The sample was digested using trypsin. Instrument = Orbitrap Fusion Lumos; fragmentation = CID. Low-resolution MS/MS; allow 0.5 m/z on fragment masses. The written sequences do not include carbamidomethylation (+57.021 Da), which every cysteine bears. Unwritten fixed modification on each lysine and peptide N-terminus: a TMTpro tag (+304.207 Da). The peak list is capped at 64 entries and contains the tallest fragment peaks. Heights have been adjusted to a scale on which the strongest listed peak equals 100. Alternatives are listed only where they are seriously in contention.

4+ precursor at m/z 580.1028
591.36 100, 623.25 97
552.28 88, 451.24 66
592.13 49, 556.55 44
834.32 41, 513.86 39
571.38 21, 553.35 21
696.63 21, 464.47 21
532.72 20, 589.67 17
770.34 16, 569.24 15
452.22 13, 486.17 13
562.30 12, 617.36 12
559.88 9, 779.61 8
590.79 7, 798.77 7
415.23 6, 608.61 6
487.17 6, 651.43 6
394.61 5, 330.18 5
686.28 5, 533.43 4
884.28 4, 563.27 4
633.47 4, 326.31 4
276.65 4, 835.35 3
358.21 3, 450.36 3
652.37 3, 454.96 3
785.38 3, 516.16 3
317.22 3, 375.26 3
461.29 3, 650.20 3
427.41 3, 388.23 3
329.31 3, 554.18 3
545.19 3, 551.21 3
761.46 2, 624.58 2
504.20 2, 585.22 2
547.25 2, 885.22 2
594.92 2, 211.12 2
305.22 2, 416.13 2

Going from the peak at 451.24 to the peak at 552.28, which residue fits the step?
The gap is 101.04, which matches threonine (T), residue mass 101.05.

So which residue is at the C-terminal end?
It is lysine (K).

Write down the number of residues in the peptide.
Residue count: 13.

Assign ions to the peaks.
451.24 = y1 +K, 552.28 = y2 +T, 651.43 = y3 +V, 779.61 = y5 +GA, 569.24 = y8(2+) +PLF, 650.20 = b3 +GQC, 591.36 = b5(2+) +VK, 696.63 = b7(2+) +PL, 770.34 = b8(2+) +F, 559.88 = y8-H2O(2+), 834.32 = b10(2+) or y10(2+), 452.22 = y1 iso1, 553.35 = y2 iso1, 652.37 = y3 iso1

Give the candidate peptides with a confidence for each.
1) GQCVKPLFGAVTK (0.99)

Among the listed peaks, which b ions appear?
b3, b5, b7 and b8.

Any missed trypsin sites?
It has none.

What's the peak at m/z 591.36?
The signal at m/z 591.36 is annotated b5(2+): the first 5 residues (GQCVK), charge 2+.

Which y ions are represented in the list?
y1, y2, y3, y5 and y8.